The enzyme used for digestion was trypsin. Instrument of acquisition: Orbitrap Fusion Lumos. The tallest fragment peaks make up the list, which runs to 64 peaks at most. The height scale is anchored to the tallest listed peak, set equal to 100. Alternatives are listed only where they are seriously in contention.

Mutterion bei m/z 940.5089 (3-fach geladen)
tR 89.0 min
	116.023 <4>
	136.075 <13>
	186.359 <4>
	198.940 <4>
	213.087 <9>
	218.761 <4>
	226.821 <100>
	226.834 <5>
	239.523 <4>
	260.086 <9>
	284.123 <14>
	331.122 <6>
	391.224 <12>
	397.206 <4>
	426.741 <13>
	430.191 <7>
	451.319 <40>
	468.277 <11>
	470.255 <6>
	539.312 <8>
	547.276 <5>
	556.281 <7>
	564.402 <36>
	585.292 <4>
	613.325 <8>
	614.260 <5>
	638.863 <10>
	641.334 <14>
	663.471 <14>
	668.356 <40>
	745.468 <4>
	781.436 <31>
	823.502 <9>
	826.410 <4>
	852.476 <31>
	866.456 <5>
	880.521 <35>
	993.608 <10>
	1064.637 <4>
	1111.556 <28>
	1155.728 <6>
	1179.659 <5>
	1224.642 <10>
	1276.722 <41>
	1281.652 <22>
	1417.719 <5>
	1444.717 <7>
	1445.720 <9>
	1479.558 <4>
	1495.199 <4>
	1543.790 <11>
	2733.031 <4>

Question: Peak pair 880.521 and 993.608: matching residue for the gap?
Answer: The gap is 113.087, which matches leucine or isoleucine (L/I), residue mass 113.084.

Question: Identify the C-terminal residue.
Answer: Lysine, symbol K.

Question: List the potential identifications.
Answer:
* (tmtpro)-YAEIASGDLGYVPDALGC(cam)VLK(tmtpro)	99%

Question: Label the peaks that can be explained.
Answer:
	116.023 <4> unassigned
	136.075 <13> Y immonium
	186.359 <4> unassigned
	198.940 <4> unassigned
	213.087 <9> int. PD
	218.761 <4> unassigned
	226.821 <100> unassigned
	226.834 <5> unassigned
	239.523 <4> unassigned
	260.086 <9> int. SGD
	284.123 <14> int. PDA
	331.122 <6> int. ASGD
	391.224 <12> unassigned
	397.206 <4> int. PDAL
	426.741 <13> unassigned
	430.191 <7> unassigned
	451.319 <40> y1
	468.277 <11> b1
	470.255 <6> unassigned
	539.312 <8> b2
	547.276 <5> unassigned
	556.281 <7> unassigned
	564.402 <36> y2
	585.292 <4> unassigned
	613.325 <8> unassigned
	614.260 <5> int. PDALGC(cam)
	638.863 <10> y9++
	641.334 <14> unassigned
	663.471 <14> y3
	668.356 <40> b3
	745.468 <4> unassigned
	781.436 <31> b4
	823.502 <9> y4
	826.410 <4> unassigned
	852.476 <31> b5
	866.456 <5> unassigned
	880.521 <35> y5
	993.608 <10> y6
	1064.637 <4> y7
	1111.556 <28> b8
	1155.728 <6> unassigned
	1179.659 <5> y8
	1224.642 <10> b9
	1276.722 <41> y9
	1281.652 <22> b10
	1417.719 <5> unassigned
	1444.717 <7> b11
	1445.720 <9> b11 M+1
	1479.558 <4> unassigned
	1495.199 <4> unassigned
	1543.790 <11> b12
	2733.031 <4> unassigned

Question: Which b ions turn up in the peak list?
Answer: b1, b2, b3, b4, b5, b8, b9, b10, b11 and b12.

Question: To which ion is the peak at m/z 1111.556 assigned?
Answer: The peak at m/z 1111.556 comes from b8, that is, the first 8 residues (YAEIASGD), charge 1+.

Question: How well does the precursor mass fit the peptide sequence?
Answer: The m/z calculates to 940.5097, so the error is -0.8 ppm.